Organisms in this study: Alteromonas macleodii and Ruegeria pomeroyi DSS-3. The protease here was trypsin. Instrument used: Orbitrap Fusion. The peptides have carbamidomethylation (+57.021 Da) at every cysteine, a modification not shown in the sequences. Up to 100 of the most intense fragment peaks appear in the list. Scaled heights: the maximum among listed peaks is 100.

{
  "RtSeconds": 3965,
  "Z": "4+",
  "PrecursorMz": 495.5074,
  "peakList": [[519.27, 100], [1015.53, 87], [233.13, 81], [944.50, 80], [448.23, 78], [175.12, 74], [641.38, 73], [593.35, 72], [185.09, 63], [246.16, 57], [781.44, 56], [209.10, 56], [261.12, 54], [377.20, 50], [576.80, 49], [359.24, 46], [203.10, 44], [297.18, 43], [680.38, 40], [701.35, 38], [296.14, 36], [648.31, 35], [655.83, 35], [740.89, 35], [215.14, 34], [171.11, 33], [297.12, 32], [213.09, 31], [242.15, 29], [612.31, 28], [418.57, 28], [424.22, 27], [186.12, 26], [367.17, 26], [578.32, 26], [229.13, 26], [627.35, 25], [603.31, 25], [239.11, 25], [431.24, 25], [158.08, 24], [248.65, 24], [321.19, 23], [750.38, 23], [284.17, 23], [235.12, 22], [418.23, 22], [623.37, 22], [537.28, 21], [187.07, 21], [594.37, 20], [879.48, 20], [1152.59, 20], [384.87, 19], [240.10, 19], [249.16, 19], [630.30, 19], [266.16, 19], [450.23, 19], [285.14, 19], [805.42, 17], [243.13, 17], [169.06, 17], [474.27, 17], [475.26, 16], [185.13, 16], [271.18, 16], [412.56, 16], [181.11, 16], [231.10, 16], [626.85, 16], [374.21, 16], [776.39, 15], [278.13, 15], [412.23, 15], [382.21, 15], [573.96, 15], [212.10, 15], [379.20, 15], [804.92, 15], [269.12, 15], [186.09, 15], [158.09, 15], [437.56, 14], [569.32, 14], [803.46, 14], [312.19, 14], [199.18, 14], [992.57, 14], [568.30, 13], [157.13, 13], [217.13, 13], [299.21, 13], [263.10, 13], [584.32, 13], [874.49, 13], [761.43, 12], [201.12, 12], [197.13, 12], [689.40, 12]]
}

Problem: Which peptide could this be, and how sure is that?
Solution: AGIEGAGLSAHAYTSPHLAR [99%]

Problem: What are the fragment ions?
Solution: 158.09 is y1-NH3 | 175.12 is y1 | 186.09 is GAG internal | 229.13 is y2-NH3 | 242.15 is b3 | 246.16 is y2 | 248.65 is y4++ | 278.13 is SAH-H2O internal | 296.14 is SAH internal | 297.18 is y5++ | 359.24 is y3 | 367.17 is SAHA internal | 384.87 is y10+++ | 437.56 is y12+++ | 576.80 is y10++ | 593.35 is y5 | 603.31 is y11-H2O++ | 612.31 is y11++ | 655.83 is y12++ | 680.38 is y6 | 740.89 is y14++ | 781.44 is y7 | 804.92 is y16++ | 805.42 is y16++ 13C | 944.50 is y8 | 1015.53 is y9 | 1152.59 is y10
Probable co-eluting peptide: ETPYLTHPIFHK [z=3] - 231.10 is b2 | 284.17 is y2 | 431.24 is y3 | 641.38 is y5 | 879.48 is y7 | 992.57 is y8